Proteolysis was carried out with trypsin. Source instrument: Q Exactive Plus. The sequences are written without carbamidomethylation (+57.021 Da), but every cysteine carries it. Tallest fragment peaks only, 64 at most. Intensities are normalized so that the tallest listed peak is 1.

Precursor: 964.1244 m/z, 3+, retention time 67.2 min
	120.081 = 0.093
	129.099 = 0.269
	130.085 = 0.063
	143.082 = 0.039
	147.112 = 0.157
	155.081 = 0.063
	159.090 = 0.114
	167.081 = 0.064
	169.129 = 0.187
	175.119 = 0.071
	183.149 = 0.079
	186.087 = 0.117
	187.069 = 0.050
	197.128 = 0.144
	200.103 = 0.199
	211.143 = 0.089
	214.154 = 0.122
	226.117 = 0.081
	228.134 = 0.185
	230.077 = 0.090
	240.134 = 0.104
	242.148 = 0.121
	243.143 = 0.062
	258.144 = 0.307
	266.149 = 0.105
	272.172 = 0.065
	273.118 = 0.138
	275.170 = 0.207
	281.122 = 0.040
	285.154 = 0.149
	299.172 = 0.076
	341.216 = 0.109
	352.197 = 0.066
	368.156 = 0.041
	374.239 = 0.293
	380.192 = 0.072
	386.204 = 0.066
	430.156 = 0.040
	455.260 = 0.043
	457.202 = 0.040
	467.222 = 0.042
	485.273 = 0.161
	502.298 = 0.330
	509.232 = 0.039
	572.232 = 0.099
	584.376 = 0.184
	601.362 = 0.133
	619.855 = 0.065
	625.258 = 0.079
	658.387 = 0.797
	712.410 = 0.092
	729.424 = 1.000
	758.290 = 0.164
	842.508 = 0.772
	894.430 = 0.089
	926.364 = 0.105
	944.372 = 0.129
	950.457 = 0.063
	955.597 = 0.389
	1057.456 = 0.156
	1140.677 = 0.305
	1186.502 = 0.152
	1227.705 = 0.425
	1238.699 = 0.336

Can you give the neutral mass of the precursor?
With 1.00728 as the proton mass, (m/z − 1.00728) × 3 = 2889.351 Da.

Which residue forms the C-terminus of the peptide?
Lysine (K).

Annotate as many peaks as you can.
130.085: y(1)-17; 143.082: b(2); 147.112: y(1); 159.090: immonium W; 186.087: internal-GQ; 187.069: internal-GE; 197.128: internal-PV; 200.103: b(3); 214.154: internal-QL-28; 228.134: internal-VQ; 242.148: internal-QL; 243.143: y(4)-17(2+); 258.144: y(2)-17; 273.118: internal-SGQ; 275.170: y(2); 285.154: internal-GVQ; 299.172: internal-GQL; 341.216: internal-LAGV; 374.239: y(3); 386.204: internal-SGQL; 455.260: internal-VQVQ; 457.202: b(6); 485.273: y(4)-17; 502.298: y(4); 572.232: b(7); 601.362: y(5); 625.258: b(8)-18; 658.387: y(6); 712.410: y(14)(2+); 729.424: y(7); 758.290: b(9); 842.508: y(8); 926.364: b(10)-18; 944.372: b(10); 955.597: y(9); 1057.456: b(11); 1140.677: y(11); 1186.502: b(12); 1227.705: y(12)

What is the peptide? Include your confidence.
* AAGAGEDADWLEGGS(+79.97)PVSGQLLAGVQVQK, very strong, 99%

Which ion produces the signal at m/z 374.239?
Peak at m/z 374.239, assigned y(3): the last 3 residues (VQK), charge 1+.

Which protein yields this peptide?
Structure-specific endonuclease subunit SLX4 (SLX4, Q8IY92), residues 870 to 898.

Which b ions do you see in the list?
b2, b3, b6, b7, b9, b10, b11 and b12.

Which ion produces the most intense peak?
The peak at m/z 729.424 belongs to y(7), i.e. the last 7 residues (AGVQVQK), charge 1+.